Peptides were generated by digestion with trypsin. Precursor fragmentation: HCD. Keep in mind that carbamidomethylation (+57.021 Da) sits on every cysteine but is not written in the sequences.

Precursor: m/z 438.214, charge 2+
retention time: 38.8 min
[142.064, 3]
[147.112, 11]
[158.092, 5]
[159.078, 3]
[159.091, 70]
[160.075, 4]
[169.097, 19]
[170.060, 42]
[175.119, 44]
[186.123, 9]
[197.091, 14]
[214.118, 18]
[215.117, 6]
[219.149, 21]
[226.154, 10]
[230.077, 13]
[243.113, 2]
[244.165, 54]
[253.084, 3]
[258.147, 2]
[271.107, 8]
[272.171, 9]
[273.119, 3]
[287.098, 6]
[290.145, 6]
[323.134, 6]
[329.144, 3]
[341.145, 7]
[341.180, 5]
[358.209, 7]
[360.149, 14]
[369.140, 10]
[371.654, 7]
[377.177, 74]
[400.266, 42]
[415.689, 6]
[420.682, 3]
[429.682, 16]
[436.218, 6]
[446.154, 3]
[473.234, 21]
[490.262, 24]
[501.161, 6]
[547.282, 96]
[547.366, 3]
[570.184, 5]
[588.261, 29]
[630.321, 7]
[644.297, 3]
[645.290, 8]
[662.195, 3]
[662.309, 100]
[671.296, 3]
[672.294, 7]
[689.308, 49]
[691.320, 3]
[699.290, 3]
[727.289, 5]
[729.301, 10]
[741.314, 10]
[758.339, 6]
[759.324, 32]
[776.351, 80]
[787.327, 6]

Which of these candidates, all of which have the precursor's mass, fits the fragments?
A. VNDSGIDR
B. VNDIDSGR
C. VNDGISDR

C

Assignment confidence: confident
Ions assigned: y1-NH3 (158.092), y1 (175.119), a2 (186.123), b2-NH3 (197.091), b2 (214.118), int(ND) (230.077), int(GIS) (258.147), y2-NH3 (273.119), int(NDG) (287.098), y2 (290.145), b3 (329.144), y3-NH3 (360.149), b4-NH3 (369.140), y3 (377.177), y4-NH3 (473.234), y4 (490.262), y5 (547.282), y6-H2O (644.297), y6 (662.309), y7-H2O (758.339), y7-NH3 (759.324), y7 (776.351)